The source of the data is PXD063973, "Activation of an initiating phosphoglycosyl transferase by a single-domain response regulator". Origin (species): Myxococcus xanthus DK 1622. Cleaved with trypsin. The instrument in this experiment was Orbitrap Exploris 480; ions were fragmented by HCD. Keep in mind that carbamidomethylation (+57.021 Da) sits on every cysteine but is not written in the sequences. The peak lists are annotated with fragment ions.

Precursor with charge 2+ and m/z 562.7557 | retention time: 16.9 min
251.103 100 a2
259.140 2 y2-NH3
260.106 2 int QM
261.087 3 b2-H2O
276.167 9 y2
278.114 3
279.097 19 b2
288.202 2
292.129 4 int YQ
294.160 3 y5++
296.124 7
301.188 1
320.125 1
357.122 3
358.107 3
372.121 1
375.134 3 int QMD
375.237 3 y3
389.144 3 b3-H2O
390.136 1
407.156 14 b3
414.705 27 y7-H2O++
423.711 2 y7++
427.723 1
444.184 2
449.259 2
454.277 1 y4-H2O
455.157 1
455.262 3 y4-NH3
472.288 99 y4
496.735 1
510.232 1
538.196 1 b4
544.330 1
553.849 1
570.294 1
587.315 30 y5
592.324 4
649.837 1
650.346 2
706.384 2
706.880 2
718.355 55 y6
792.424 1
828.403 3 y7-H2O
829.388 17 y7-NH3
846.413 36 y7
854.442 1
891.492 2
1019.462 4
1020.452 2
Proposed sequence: DYQMDPVTR, 99%
Calculated monoisotopic mass: 1123.4968 Da
Intensity explained: 89%
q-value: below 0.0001
From protein: Large ribosomal subunit protein bL25 (rplY, Q1D293)
Residues: 81-89